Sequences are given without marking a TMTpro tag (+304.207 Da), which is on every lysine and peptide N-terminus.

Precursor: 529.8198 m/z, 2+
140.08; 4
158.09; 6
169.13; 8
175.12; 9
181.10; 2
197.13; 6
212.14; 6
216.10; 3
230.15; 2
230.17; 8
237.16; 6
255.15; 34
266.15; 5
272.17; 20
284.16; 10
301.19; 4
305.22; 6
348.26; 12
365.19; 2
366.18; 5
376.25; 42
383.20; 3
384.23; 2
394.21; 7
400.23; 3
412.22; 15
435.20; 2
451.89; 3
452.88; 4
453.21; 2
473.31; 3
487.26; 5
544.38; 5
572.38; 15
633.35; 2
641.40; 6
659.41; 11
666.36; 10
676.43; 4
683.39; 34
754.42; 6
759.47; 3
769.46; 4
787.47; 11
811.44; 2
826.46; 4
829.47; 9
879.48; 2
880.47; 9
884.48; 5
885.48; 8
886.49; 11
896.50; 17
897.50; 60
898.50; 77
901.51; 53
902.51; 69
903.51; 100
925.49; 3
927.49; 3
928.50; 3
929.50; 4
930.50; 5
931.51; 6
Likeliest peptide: APVSQPR 0.99
PTMs: only the fixed ones
Chemical formula: C40[13C]7H80N12[15N]2O13
Monoisotopic mass: 1057.6205 Da
Mass error: +4.3 ppm
Share of listed intensity explained: 33%
Protein: Ras GTPase-activating protein-binding protein 2 (G3bp2, P97379)
Protein positions: 271-277
Organism: Mus musculus
Annotation:
- y(1)-NH3, 158.09
- y(1), 175.12
- y(2)-NH3, 255.15
- int(PVS-H2O), 266.15
- y(2), 272.17
- int(PVS), 284.16
- intact tag, 305.22
- a(1), 348.26
- b(1), 376.25
- y(3)-NH3, 383.20
- y(3), 400.23
- int(PVSQ), 412.22
- b(2), 473.31
- y(4), 487.26
- a(3), 544.38
- b(3), 572.38
- b(4)-H2O, 641.40
- b(4), 659.41
- y(6)-NH3, 666.36
- y(6), 683.39
- a(5), 759.47
- b(5)-H2O, 769.46
- b(5), 787.47

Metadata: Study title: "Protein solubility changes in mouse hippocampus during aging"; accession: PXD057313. Sampled organism(s): Mus musculus. Sample details: run type: fraction series; material: hippocampus; fraction: 34. Digestion was done with trypsin. Instrument used: Orbitrap Exploris 480. Fragmentation used: HCD.